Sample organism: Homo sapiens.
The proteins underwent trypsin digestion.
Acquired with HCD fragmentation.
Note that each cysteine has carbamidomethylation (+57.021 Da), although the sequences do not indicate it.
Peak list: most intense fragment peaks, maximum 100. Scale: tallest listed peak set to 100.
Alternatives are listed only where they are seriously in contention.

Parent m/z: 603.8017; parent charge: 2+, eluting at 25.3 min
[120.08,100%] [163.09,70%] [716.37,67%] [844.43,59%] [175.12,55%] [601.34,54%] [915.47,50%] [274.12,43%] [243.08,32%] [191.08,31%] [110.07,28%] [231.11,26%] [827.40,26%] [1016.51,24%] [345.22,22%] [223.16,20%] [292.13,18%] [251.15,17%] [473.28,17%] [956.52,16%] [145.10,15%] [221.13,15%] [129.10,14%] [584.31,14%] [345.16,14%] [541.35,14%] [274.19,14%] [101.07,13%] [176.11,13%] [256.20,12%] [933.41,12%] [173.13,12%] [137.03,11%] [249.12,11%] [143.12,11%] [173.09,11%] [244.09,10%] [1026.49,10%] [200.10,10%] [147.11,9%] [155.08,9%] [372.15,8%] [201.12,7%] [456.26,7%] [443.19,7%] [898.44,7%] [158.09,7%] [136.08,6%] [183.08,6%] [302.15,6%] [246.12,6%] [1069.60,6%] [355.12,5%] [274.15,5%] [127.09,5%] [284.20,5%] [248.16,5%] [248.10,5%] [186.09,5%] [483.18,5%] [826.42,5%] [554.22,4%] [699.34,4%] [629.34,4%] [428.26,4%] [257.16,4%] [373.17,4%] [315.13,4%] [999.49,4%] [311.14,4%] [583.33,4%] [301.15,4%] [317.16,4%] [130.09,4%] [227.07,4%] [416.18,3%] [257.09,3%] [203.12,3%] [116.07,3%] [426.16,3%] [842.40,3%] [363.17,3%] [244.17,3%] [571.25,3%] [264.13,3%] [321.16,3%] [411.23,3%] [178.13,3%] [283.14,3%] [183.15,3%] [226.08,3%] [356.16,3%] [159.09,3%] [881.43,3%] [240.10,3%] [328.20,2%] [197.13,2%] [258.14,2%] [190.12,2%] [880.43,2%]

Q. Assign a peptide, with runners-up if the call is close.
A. (carb)-FTAQDQQAVR (confidence 99%)

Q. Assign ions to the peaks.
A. y1 at 175.12, y2 at 274.19, y3 at 345.22, y4 at 473.28, y5 at 601.34, y6 at 716.37, y7 at 844.43, y8 at 915.47, y9 at 1016.51, b1 at 191.08, b2 at 292.13, b3 at 363.17, b8 at 933.41, y1-NH3 at 158.09, y2-NH3 at 257.16, y3-NH3 at 328.20, y4-NH3 at 456.26, y5-NH3 at 584.31, y6-NH3 at 699.34, y7-H2O at 826.42, y7-NH3 at 827.40, y8-NH3 at 898.44, y9-NH3 at 999.49, b2-H2O at 274.12, b3-H2O at 345.16, a1 at 163.09, a2 at 264.13, int TA-CO at 145.10, int TA-H2O at 155.08, int TA at 173.09, int AQ at 200.10, int QD at 244.09, int TAQ-H2O at 283.14, int TAQ at 301.15, int AQD at 315.13, int QDQ at 372.15, int TAQD at 416.18, int AQDQ at 443.19, immonium Q at 101.07, immonium F at 120.08

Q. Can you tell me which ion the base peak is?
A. m/z 120.08 is assigned as immonium F, that is, the immonium ion of phenylalanine.

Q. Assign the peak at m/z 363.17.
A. That's b3 at m/z 363.17, in other words the first 3 residues (FTA), charge 1+.

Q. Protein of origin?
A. GTPase IMAP family member 1 (GIMAP1, Q8WWP7), residues 124 to 133.

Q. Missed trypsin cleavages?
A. Count: 0.